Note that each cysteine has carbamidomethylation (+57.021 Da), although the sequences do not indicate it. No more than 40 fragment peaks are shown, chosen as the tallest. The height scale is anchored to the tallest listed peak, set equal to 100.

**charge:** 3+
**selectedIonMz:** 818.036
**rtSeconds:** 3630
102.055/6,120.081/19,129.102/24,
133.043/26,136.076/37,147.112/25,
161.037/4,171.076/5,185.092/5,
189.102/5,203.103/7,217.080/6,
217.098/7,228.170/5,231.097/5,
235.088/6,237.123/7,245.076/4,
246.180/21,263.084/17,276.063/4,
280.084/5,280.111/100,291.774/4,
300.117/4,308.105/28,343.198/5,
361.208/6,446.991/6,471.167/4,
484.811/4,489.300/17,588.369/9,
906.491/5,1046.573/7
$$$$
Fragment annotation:
* 147.112 = y1 +K
* 246.180 = y2 +V
* 361.208 = y3 +D
* 489.300 = y4 +K
* 588.369 = y5 +V
* 1046.573 = y9
* 308.105 = b2 +CF
* 471.167 = b3 +Y
* 129.102 = y1-18
* 228.170 = y2-18
* 343.198 = y3-18
* 133.043 = a1
* 280.111 = a2
* 185.092 = internal TT-18
* 203.103 = internal TT
* 217.080 = internal TD
* 231.097 = internal TE
* 245.076 = internal DE
* 276.063 = internal CD
* 102.055 = E immonium
* 120.081 = F immonium
* 136.076 = Y immonium
Potential peptides:
* CFYTTDTECDLTDEIVKDVK | very likely
Modifications: only the fixed ones
Monoisotopic mass: 2451.0822 Da
Share of listed intensity explained: 82%
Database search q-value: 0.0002
Protein's organism: Homo sapiens

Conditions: The sample was prepared from Homo sapiens. Secretome of well-differentiated pediatric bronchial epithelial cultures was profiled after hRSV infection or mock infection. Apical and basolateral secretions were collected at 96 hours post-infection from cultures of three donors and compared by label-free proteomics. Protein cleavage by trypsin. Mass spectrometer Q Exactive, fragmentation HCD.